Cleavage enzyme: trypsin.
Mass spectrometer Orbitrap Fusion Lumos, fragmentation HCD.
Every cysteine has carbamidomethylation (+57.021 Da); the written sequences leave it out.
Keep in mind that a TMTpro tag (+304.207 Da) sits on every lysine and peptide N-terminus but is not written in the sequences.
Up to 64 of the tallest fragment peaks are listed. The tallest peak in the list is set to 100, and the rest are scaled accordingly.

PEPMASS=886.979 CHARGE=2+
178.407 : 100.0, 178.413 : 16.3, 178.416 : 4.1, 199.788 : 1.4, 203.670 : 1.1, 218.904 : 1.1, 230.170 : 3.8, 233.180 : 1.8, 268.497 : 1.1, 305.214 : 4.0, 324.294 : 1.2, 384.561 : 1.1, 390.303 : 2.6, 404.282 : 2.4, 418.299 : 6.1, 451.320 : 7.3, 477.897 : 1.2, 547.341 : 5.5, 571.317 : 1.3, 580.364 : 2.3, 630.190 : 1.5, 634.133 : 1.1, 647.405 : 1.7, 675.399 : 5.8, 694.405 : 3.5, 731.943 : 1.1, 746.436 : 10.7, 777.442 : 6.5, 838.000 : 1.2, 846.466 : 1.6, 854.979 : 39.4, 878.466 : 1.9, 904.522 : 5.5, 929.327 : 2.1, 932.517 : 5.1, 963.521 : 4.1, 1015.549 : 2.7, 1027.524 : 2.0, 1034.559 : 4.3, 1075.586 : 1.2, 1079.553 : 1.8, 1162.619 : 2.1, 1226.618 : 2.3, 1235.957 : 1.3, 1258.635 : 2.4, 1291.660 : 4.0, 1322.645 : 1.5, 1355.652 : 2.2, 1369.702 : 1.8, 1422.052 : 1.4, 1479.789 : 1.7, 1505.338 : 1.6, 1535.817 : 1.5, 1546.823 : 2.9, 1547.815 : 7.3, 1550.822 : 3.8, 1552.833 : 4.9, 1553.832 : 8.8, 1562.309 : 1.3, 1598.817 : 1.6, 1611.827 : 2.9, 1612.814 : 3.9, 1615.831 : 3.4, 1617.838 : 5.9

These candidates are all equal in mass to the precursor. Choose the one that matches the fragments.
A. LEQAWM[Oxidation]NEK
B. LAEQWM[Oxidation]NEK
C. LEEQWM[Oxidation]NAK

Option A, LEQAWM[Oxidation]NEK. A count of matched b and y ions gives 13 for A, 10 for B and 6 for C.

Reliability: 99%
What each peak is: 451.320 (y1 +K) | 580.364 (y2 +E) | 694.405 (y3 +N) | 1027.524 (y5 +WM[Oxidation]) | 1226.618 (y7 +QA) | 1355.652 (y8 +E) | 418.299 (b1 +L) | 547.341 (b2 +E) | 675.399 (b3 +Q) | 746.436 (b4 +A) | 932.517 (b5 +W) | 1079.553 (b6 +M[Oxidation]) | 1322.645 (b8 +NE) | 777.442 (y4-CH4SO) | 963.521 (y5-CH4SO) | 1034.559 (y6-CH4SO) | 1162.619 (y7-CH4SO) | 1291.660 (y8-CH4SO) | 1015.549 (b6-CH4SO) | 1258.635 (b8-CH4SO) | 390.303 (a1) | 647.405 (a3) | 904.522 (a5) | 854.979 (prec-CH4SO^2) | 878.466 (prec-NH3^2) | 305.214 (whole tag)